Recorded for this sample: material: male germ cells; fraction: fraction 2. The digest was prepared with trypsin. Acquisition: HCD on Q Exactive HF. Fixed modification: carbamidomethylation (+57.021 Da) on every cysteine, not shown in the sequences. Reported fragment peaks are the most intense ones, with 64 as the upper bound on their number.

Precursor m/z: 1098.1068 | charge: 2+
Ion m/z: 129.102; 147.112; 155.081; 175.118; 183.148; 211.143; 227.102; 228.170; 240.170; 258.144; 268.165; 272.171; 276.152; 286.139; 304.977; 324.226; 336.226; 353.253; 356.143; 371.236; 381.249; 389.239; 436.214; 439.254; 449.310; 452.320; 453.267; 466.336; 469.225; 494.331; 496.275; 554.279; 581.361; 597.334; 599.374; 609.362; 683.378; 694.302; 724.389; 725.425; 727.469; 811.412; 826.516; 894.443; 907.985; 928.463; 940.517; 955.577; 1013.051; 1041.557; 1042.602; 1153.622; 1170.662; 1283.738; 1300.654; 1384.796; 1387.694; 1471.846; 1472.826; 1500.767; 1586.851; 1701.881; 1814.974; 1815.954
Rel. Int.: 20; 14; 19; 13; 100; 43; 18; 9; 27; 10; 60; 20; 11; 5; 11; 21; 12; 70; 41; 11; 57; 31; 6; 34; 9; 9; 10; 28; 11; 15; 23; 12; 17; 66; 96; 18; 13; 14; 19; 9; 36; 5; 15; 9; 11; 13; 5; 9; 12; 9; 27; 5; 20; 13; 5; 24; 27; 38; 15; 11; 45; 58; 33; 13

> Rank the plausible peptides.
IGPILDN[+0.9840]STLQSEVKPILEK
Estimated confidence: 0.99

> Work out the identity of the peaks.
- 147.112: y1
- 276.152: y2
- 389.239: y3
- 599.374: y5
- 727.469: y6
- 955.577: y8
- 1042.602: y9
- 1170.662: y10
- 1283.738: y11
- 1384.796: y12
- 1471.846: y13
- 1586.851: y14
- 1701.881: y15
- 1814.974: y16
- 907.985: y16++
- 1013.051: y18++
- 1041.557: y19++
- 268.165: b3
- 381.249: b4
- 494.331: b5
- 609.362: b6
- 724.389: b7
- 811.412: b8
- 1153.622: b11
- 129.102: y1-H2O
- 258.144: y2-H2O
- 581.361: y5-H2O
- 894.443: b9-H2O
- 240.170: a3
- 353.253: a4
- 466.336: a5
- 155.081: internal GP
- 183.148: internal PI-CO
- 211.143: internal PI
- 228.170: internal VK
- 324.226: internal PIL
- 439.254: internal PILD
- 452.320: internal KPIL
- 453.267: internal PILE
- 554.279: internal PILDN[+0.9840]

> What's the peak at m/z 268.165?
The peak at m/z 268.165 is b3: the first 3 residues (IGP), charge 1+.